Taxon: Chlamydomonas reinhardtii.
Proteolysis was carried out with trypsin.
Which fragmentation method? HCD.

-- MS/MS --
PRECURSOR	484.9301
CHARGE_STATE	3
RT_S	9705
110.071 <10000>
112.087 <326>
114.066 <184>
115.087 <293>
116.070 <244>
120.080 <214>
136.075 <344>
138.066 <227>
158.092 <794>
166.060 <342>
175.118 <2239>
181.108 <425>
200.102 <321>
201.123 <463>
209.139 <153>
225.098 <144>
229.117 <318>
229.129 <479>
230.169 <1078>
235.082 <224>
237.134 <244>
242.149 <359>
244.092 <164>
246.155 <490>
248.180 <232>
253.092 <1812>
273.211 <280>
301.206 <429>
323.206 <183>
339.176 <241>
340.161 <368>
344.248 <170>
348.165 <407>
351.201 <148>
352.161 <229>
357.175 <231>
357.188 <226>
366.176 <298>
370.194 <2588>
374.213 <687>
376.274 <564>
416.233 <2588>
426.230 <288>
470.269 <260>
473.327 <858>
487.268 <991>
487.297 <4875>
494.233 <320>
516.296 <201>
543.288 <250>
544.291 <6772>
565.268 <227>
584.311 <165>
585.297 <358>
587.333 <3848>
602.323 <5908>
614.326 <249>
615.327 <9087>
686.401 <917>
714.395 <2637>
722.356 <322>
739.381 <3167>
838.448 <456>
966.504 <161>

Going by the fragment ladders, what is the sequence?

The precursor ion at m/z 484.9301 carries charge 3+, so its neutral mass is 1451.768 Da.

In the y series, reading runs from the C-terminus and begins at water plus a proton (19.018):
y1 175.118: +156.100 = R
y2 246.155: +71.037 = A
y3 374.213: +128.058 = Q
y4 487.297: +113.084 = L/I
y5 602.323: +115.026 = D
y6 739.381: +137.058 = H
y7 838.448: +99.067 = V
y ion 966.504: +128.056 = a gap, perhaps Q, or A + G
From the last y ion to the whole peptide (MH+): 486.27 = a gap, perhaps A + W, or E + Q, after taking off the terminal +229.16

b ions read from the N-terminal end; the starting point is a proton (1.007):
b1 301.206: +300.199 = A with the terminal +229.16
b2 416.233: +115.027 = D
b3 487.268: +71.035 = A
b4 544.291: +57.023 = G
b5 615.327: +71.036 = A
b6 714.395: +99.068 = V

This spectrum was matched to [+229.1629]-ADAGAVHDLQAR, which has a computed mass of 1451.768 Da. These steps cannot tell L from I.

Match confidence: 99%
Annotation:
110.071,imm. H
112.087,imm. R-NH3
158.092,y1-NH3
175.118,y1
200.102,int QA
201.123,int DL-CO
209.139,int VH-CO
225.098,int HD-CO
229.117,int DL
229.129,y2-NH3
230.169,cleaved tag
237.134,int VH
242.149,int LQ
244.092,int DAG
246.155,y2
253.092,int HD
273.211,a1
301.206,b1
352.161,int VHD
357.175,int DLQ
357.188,y3-NH3
366.176,int HDL
370.194,y6 2+
374.213,y3
416.233,b2
426.230,b7 2+
470.269,y4-NH3
487.268,b3
487.297,y4
494.233,int HDLQ
516.296,a4
544.291,b4
584.311,y5-H2O
585.297,y5-NH3
587.333,a5
602.323,y5
615.327,b5
686.401,a6
714.395,b6
722.356,y6-NH3
739.381,y6
838.448,y7
966.504,y9